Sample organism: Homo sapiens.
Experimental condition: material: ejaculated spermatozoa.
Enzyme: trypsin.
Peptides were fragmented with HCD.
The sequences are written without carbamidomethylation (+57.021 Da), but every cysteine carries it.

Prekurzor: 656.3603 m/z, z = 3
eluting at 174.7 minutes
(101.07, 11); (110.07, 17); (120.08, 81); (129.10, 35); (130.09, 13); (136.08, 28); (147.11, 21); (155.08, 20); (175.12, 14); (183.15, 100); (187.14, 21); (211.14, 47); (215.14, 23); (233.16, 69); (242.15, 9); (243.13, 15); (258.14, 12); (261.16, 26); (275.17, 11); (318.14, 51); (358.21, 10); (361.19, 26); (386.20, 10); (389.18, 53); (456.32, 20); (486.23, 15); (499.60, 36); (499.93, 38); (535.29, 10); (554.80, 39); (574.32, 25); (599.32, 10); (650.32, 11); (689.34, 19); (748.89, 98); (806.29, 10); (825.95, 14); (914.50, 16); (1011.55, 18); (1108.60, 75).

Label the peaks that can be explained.
y1 +K at 147.11 | y2 +Q at 275.17 | y5 +GIE at 574.32 | y6 +N(deam) at 689.34 | y8 +PK at 914.50 | y9 +P at 1011.55 | y10 +P at 1108.60 | y10(2+) at 554.80 | y14(2+) at 748.89 | b2 +LF at 261.16 | b3 +P at 358.21 | y1-H2O at 129.10 | y1-NH3 at 130.09 | y2-NH3 at 258.14 | y3-H2O at 386.20 | a2 at 233.16 | PG internal at 155.08 | PL-CO internal at 183.15 | PL internal at 211.14 | IE-CO internal at 215.14 | IE internal at 243.13 | PGY internal at 318.14 | PGYA internal at 389.18 | PGYAP internal at 486.23 | PPPKN(deam) internal at 535.29 | PLPGYA internal at 599.32 | Imm-Q at 101.07 | Imm-F at 120.08 | Imm-Y at 136.08

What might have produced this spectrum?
{"LFPLPGYAPPPKN(deam)GIEQK": 0.99}

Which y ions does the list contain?
y1, y2, y5, y6, y8, y9, y10 and y14.

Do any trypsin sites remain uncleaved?
1 skipped, after K12.